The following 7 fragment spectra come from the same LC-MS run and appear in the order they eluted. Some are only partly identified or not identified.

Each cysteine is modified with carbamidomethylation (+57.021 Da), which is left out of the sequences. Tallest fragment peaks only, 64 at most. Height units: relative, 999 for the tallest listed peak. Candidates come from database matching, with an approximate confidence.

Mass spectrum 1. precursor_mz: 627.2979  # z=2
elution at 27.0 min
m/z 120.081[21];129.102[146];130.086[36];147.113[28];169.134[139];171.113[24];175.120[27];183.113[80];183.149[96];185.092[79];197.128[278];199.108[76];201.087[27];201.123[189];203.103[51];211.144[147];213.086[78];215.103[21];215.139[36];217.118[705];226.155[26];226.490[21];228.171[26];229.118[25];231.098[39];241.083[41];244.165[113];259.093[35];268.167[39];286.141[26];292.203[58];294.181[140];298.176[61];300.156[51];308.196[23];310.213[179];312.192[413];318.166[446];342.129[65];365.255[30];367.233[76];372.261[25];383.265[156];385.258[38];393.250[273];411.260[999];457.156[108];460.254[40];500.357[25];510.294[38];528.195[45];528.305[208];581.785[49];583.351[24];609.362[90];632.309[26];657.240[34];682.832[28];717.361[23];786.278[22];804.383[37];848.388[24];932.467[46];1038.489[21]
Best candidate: VDSFSEQPTSR via the M+1 peak (40%)
Neutral mass: 1252.581 Da (M+1 peak)
Ion assignments:
m/z 120.081[21] <imm F>;129.102[146] <n/a>;130.086[36] <n/a>;147.113[28] <n/a>;169.134[139] <n/a>;171.113[24] <n/a>;175.120[27] <y1>;183.113[80] <n/a>;183.149[96] <n/a>;185.092[79] <n/a>;197.128[278] <n/a>;199.108[76] <n/a>;201.087[27] <n/a>;201.123[189] <n/a>;203.103[51] <n/a>;211.144[147] <n/a>;213.086[78] <n/a>;215.103[21] <b2>;215.139[36] <n/a>;217.118[705] <n/a>;226.155[26] <n/a>;226.490[21] <n/a>;228.171[26] <n/a>;229.118[25] <n/a>;231.098[39] <n/a>;241.083[41] <n/a>;244.165[113] <n/a>;259.093[35] <n/a>;268.167[39] <n/a>;286.141[26] <y5-NH3++>;292.203[58] <n/a>;294.181[140] <n/a>;298.176[61] <n/a>;300.156[51] <n/a>;308.196[23] <n/a>;310.213[179] <n/a>;312.192[413] <n/a>;318.166[446] <n/a>;342.129[65] <n/a>;365.255[30] <n/a>;367.233[76] <n/a>;372.261[25] <n/a>;383.265[156] <n/a>;385.258[38] <n/a>;393.250[273] <n/a>;411.260[999] <n/a>;457.156[108] <n/a>;460.254[40] <y4>;500.357[25] <n/a>;510.294[38] <n/a>;528.195[45] <n/a>;528.305[208] <n/a>;581.785[49] <n/a>;583.351[24] <n/a>;609.362[90] <n/a>;632.309[26] <n/a>;657.240[34] <n/a>;682.832[28] <n/a>;717.361[23] <y6>;786.278[22] <n/a>;804.383[37] <y7>;848.388[24] <n/a>;932.467[46] <n/a>;1038.489[21] <y9>

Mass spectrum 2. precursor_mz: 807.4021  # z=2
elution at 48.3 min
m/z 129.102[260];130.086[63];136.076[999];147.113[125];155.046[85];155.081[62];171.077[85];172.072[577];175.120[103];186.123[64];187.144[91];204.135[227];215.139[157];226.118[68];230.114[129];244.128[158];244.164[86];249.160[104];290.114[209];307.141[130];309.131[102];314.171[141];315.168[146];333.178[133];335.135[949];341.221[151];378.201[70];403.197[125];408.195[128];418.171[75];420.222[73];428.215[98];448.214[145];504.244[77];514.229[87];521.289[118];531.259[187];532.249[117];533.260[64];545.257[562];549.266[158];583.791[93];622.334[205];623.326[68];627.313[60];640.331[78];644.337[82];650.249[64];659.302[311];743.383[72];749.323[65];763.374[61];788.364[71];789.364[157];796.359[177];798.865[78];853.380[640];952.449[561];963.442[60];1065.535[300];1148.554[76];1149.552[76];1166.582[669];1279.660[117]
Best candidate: GNYITIVGHNPDEGK (99%)
Formula: C70H108N20O24; Intensity explained: 71%; Neutral mass: 1612.790 Da
Ion assignments:
m/z 129.102[260] <y1-H2O>;130.086[63] <y1-NH3>;136.076[999] <imm Y>;147.113[125] <y1>;155.046[85] <b2-NH3>;155.081[62] <n/a>;171.077[85] <n/a>;172.072[577] <b2>;175.120[103] <n/a>;186.123[64] <y2-H2O>;187.144[91] <int. IT-CO>;204.135[227] <y2>;215.139[157] <int. IT>;226.118[68] <n/a>;230.114[129] <n/a>;244.128[158] <n/a>;244.164[86] <n/a>;249.160[104] <n/a>;290.114[209] <n/a>;307.141[130] <a3>;309.131[102] <int. GHN>;314.171[141] <n/a>;315.168[146] <y3-H2O>;333.178[133] <y3>;335.135[949] <b3>;341.221[151] <n/a>;378.201[70] <int. YIT>;403.197[125] <n/a>;408.195[128] <n/a>;418.171[75] <n/a>;420.222[73] <a4>;428.215[98] <n/a>;448.214[145] <b4>;504.244[77] <n/a>;514.229[87] <n/a>;521.289[118] <n/a>;531.259[187] <b5-H2O>;532.249[117] <n/a>;533.260[64] <n/a>;545.257[562] <y5>;549.266[158] <b5>;583.791[93] <n/a>;622.334[205] <n/a>;623.326[68] <n/a>;627.313[60] <n/a>;640.331[78] <y12++>;644.337[82] <b6-H2O>;650.249[64] <n/a>;659.302[311] <y6>;743.383[72] <n/a>;749.323[65] <n/a>;763.374[61] <n/a>;788.364[71] <n/a>;789.364[157] <n/a>;796.359[177] <y7>;798.865[78] <n/a>;853.380[640] <y8>;952.449[561] <y9>;963.442[60] <n/a>;1065.535[300] <y10>;1148.554[76] <n/a>;1149.552[76] <n/a>;1166.582[669] <b11>;1279.660[117] <y12>

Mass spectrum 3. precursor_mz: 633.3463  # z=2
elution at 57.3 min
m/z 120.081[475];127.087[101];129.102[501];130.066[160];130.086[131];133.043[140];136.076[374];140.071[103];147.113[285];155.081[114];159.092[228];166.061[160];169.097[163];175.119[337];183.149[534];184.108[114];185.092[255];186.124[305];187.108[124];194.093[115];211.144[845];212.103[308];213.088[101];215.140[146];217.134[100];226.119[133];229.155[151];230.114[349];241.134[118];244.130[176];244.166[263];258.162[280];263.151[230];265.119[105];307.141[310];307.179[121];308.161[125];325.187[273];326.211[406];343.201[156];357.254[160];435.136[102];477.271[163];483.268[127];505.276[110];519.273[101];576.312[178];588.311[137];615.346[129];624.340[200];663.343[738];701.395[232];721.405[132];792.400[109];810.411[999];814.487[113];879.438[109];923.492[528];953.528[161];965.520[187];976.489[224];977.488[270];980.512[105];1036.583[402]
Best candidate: QTLLFSATQSR(+14.02) (25%)
Neutral mass: 1264.678 Da
Ion assignments:
m/z 120.081[475] <imm F>;127.087[101] <n/a>;129.102[501] <n/a>;130.066[160] <n/a>;130.086[131] <n/a>;133.043[140] <n/a>;136.076[374] <n/a>;140.071[103] <n/a>;147.113[285] <n/a>;155.081[114] <n/a>;159.092[228] <n/a>;166.061[160] <n/a>;169.097[163] <n/a>;175.119[337] <n/a>;183.149[534] <n/a>;184.108[114] <n/a>;185.092[255] <n/a>;186.124[305] <n/a>;187.108[124] <n/a>;194.093[115] <n/a>;211.144[845] <n/a>;212.103[308] <b2-H2O>;213.088[101] <b2-NH3>;215.140[146] <n/a>;217.134[100] <n/a>;226.119[133] <n/a>;229.155[151] <n/a>;230.114[349] <b2>;241.134[118] <n/a>;244.130[176] <n/a>;244.166[263] <n/a>;258.162[280] <n/a>;263.151[230] <n/a>;265.119[105] <n/a>;307.141[310] <n/a>;307.179[121] <n/a>;308.161[125] <n/a>;325.187[273] <b3-H2O>;326.211[406] <n/a>;343.201[156] <b3>;357.254[160] <n/a>;435.136[102] <n/a>;477.271[163] <n/a>;483.268[127] <n/a>;505.276[110] <y4>;519.273[101] <n/a>;576.312[178] <y5>;588.311[137] <n/a>;615.346[129] <n/a>;624.340[200] <precursor-H2O++>;663.343[738] <y6>;701.395[232] <n/a>;721.405[132] <n/a>;792.400[109] <y7-H2O>;810.411[999] <y7>;814.487[113] <n/a>;879.438[109] <n/a>;923.492[528] <y8>;953.528[161] <n/a>;965.520[187] <n/a>;976.489[224] <n/a>;977.488[270] <n/a>;980.512[105] <n/a>;1036.583[402] <y9>

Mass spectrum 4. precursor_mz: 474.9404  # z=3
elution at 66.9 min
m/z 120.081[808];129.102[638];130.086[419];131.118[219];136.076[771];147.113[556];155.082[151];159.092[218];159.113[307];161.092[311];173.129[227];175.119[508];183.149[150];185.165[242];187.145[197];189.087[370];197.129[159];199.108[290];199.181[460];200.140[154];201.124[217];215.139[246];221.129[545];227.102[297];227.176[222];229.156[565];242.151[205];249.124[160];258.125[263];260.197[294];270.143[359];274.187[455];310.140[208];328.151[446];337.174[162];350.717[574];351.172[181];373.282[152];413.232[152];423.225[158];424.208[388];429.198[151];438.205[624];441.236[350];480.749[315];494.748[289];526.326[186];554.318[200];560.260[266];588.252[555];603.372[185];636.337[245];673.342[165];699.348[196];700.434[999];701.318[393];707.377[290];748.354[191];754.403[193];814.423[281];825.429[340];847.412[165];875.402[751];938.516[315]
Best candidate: LLAWLANQHTVR via the M+1 peak (80%)
Neutral mass: 1421.799 Da (M+1 peak)
Ion assignments:
m/z 120.081[808] <n/a>;129.102[638] <n/a>;130.086[419] <n/a>;131.118[219] <n/a>;136.076[771] <n/a>;147.113[556] <n/a>;155.082[151] <n/a>;159.092[218] <imm W>;159.113[307] <n/a>;161.092[311] <n/a>;173.129[227] <n/a>;175.119[508] <y1>;183.149[150] <n/a>;185.165[242] <n/a>;187.145[197] <n/a>;189.087[370] <n/a>;197.129[159] <n/a>;199.108[290] <n/a>;199.181[460] <a2>;200.140[154] <n/a>;201.124[217] <n/a>;215.139[246] <n/a>;221.129[545] <n/a>;227.102[297] <n/a>;227.176[222] <b2>;229.156[565] <n/a>;242.151[205] <n/a>;249.124[160] <n/a>;258.125[263] <n/a>;260.197[294] <n/a>;270.143[359] <n/a>;274.187[455] <y2>;310.140[208] <n/a>;328.151[446] <n/a>;337.174[162] <n/a>;350.717[574] <n/a>;351.172[181] <n/a>;373.282[152] <n/a>;413.232[152] <n/a>;423.225[158] <n/a>;424.208[388] <n/a>;429.198[151] <n/a>;438.205[624] <n/a>;441.236[350] <n/a>;480.749[315] <n/a>;494.748[289] <n/a>;526.326[186] <n/a>;554.318[200] <n/a>;560.260[266] <n/a>;588.252[555] <n/a>;603.372[185] <n/a>;636.337[245] <n/a>;673.342[165] <n/a>;699.348[196] <n/a>;700.434[999] <n/a>;701.318[393] <n/a>;707.377[290] <n/a>;748.354[191] <n/a>;754.403[193] <y6>;814.423[281] <n/a>;825.429[340] <y7>;847.412[165] <n/a>;875.402[751] <n/a>;938.516[315] <y8>

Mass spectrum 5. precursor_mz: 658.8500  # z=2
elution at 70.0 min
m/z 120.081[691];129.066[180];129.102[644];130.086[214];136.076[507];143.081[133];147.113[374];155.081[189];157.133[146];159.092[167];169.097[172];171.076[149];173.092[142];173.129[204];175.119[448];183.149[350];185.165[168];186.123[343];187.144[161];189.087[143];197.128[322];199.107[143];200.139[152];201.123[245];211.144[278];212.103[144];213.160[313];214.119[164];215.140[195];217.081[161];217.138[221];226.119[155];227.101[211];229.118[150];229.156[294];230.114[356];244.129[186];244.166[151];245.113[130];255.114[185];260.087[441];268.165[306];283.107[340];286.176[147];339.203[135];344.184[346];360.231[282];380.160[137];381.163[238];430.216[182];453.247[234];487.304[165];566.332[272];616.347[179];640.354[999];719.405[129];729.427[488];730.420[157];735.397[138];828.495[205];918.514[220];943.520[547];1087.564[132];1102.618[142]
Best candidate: SGDIDVLEAQIR via the M+1 peak (99%)
Formula: C55H94N16O21; Intensity explained: 15%; Neutral mass: 1315.685 Da (M+1 peak)
Ion assignments:
m/z 120.081[691] <n/a>;129.066[180] <n/a>;129.102[644] <n/a>;130.086[214] <n/a>;136.076[507] <n/a>;143.081[133] <n/a>;147.113[374] <n/a>;155.081[189] <n/a>;157.133[146] <n/a>;159.092[167] <n/a>;169.097[172] <n/a>;171.076[149] <n/a>;173.092[142] <n/a>;173.129[204] <n/a>;175.119[448] <y1>;183.149[350] <n/a>;185.165[168] <n/a>;186.123[343] <n/a>;187.144[161] <n/a>;189.087[143] <n/a>;197.128[322] <n/a>;199.107[143] <n/a>;200.139[152] <n/a>;201.123[245] <n/a>;211.144[278] <n/a>;212.103[144] <n/a>;213.160[313] <n/a>;214.119[164] <n/a>;215.140[195] <n/a>;217.081[161] <n/a>;217.138[221] <n/a>;226.119[155] <n/a>;227.101[211] <n/a>;229.118[150] <n/a>;229.156[294] <n/a>;230.114[356] <n/a>;244.129[186] <n/a>;244.166[151] <n/a>;245.113[130] <n/a>;255.114[185] <n/a>;260.087[441] <b3>;268.165[306] <n/a>;283.107[340] <n/a>;286.176[147] <n/a>;339.203[135] <n/a>;344.184[346] <n/a>;360.231[282] <n/a>;380.160[137] <n/a>;381.163[238] <n/a>;430.216[182] <n/a>;453.247[234] <n/a>;487.304[165] <y4>;566.332[272] <n/a>;616.347[179] <y5>;640.354[999] <n/a>;719.405[129] <n/a>;729.427[488] <y6>;730.420[157] <n/a>;735.397[138] <n/a>;828.495[205] <y7>;918.514[220] <n/a>;943.520[547] <y8>;1087.564[132] <n/a>;1102.618[142] <n/a>

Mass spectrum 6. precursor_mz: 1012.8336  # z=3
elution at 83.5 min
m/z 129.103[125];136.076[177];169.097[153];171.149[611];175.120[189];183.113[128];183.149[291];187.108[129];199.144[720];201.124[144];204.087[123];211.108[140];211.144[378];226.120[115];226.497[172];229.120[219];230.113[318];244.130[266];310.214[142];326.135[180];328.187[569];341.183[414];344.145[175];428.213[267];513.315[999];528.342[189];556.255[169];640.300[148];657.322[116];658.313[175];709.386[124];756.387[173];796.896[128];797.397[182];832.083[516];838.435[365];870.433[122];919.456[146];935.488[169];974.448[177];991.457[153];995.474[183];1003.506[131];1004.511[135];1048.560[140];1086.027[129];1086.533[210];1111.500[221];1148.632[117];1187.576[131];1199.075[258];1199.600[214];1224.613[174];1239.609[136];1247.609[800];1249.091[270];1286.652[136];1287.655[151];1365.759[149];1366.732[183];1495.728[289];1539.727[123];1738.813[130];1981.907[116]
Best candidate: VVEVDPPEYGIVAQDTVIHCEGDPIQR via the M+1 peak (99%)
Formula: C132H207N35O45S; Intensity explained: 42%; Neutral mass: 3035.479 Da (M+1 peak)
Ion assignments:
m/z 129.103[125] <n/a>;136.076[177] <imm Y>;169.097[153] <n/a>;171.149[611] <a2>;175.120[189] <y1>;183.113[128] <n/a>;183.149[291] <n/a>;187.108[129] <n/a>;199.144[720] <b2>;201.124[144] <n/a>;204.087[123] <n/a>;211.108[140] <n/a>;211.144[378] <n/a>;226.120[115] <n/a>;226.497[172] <n/a>;229.120[219] <n/a>;230.113[318] <n/a>;244.130[266] <n/a>;310.214[142] <n/a>;326.135[180] <int. EVD-H2O>;328.187[569] <b3>;341.183[414] <n/a>;344.145[175] <int. EVD>;428.213[267] <n/a>;513.315[999] <y4>;528.342[189] <n/a>;556.255[169] <y9++>;640.300[148] <n/a>;657.322[116] <int. PPEYGI>;658.313[175] <n/a>;709.386[124] <n/a>;756.387[173] <n/a>;796.896[128] <n/a>;797.397[182] <n/a>;832.083[516] <n/a>;838.435[365] <n/a>;870.433[122] <n/a>;919.456[146] <y16++>;935.488[169] <n/a>;974.448[177] <y8>;991.457[153] <n/a>;995.474[183] <n/a>;1003.506[131] <n/a>;1004.511[135] <y18++>;1048.560[140] <n/a>;1086.027[129] <y19++>;1086.533[210] <y19++ 13C>;1111.500[221] <y9>;1148.632[117] <n/a>;1187.576[131] <n/a>;1199.075[258] <y21++>;1199.600[214] <n/a>;1224.613[174] <n/a>;1239.609[136] <n/a>;1247.609[800] <y22++>;1249.091[270] <n/a>;1286.652[136] <n/a>;1287.655[151] <n/a>;1365.759[149] <n/a>;1366.732[183] <n/a>;1495.728[289] <n/a>;1539.727[123] <y13>;1738.813[130] <y15>;1981.907[116] <n/a>

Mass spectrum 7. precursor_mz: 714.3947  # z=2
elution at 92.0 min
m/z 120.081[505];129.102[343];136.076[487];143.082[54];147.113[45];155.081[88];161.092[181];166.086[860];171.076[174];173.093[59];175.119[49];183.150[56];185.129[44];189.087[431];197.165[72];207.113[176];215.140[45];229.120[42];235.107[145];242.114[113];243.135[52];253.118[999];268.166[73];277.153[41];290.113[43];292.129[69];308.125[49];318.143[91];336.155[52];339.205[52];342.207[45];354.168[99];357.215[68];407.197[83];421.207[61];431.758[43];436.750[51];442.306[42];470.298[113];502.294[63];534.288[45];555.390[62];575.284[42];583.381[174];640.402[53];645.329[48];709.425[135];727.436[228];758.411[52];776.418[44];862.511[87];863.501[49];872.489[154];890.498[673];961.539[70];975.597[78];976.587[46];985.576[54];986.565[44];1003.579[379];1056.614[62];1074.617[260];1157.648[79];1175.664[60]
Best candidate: KVELLGSYLATSF (99%)
Formula: C67H106N14O20; Intensity explained: 80%; Neutral mass: 1426.775 Da
Ion assignments:
m/z 120.081[505] <imm F>;129.102[343] <n/a>;136.076[487] <imm Y>;143.082[54] <n/a>;147.113[45] <n/a>;155.081[88] <int. AT-H2O>;161.092[181] <int. TS-CO>;166.086[860] <y1>;171.076[174] <int. TS-H2O>;173.093[59] <int. AT>;175.119[49] <n/a>;183.150[56] <n/a>;185.129[44] <int. LA>;189.087[431] <int. TS>;197.165[72] <n/a>;207.113[176] <n/a>;215.140[45] <int. EL-CO>;229.120[42] <int. VE>;235.107[145] <y2-H2O>;242.114[113] <n/a>;243.135[52] <int. EL>;253.118[999] <y2>;268.166[73] <n/a>;277.153[41] <int. YL>;290.113[43] <int. GSY-H2O>;292.129[69] <n/a>;308.125[49] <int. GSY>;318.143[91] <n/a>;336.155[52] <y3-H2O>;339.205[52] <b3-H2O>;342.207[45] <n/a>;354.168[99] <y3>;357.215[68] <b3>;407.197[83] <y4-H2O>;421.207[61] <int. LGSY>;431.758[43] <n/a>;436.750[51] <b8-H2O++>;442.306[42] <a4>;470.298[113] <b4>;502.294[63] <b9++>;534.288[45] <n/a>;555.390[62] <a5>;575.284[42] <n/a>;583.381[174] <b5>;640.402[53] <b6>;645.329[48] <n/a>;709.425[135] <b7-H2O>;727.436[228] <b7>;758.411[52] <n/a>;776.418[44] <n/a>;862.511[87] <n/a>;863.501[49] <n/a>;872.489[154] <b8-H2O>;890.498[673] <b8>;961.539[70] <n/a>;975.597[78] <n/a>;976.587[46] <n/a>;985.576[54] <b9-H2O>;986.565[44] <b9-NH3>;1003.579[379] <b9>;1056.614[62] <b10-H2O>;1074.617[260] <b10>;1157.648[79] <b11-H2O>;1175.664[60] <b11>

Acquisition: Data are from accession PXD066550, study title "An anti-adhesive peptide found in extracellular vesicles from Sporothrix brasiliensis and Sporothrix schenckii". Taxon: Sporothrix sp. Proteolysis was carried out with trypsin. How were the spectra acquired? On Orbitrap Exploris 480, using HCD.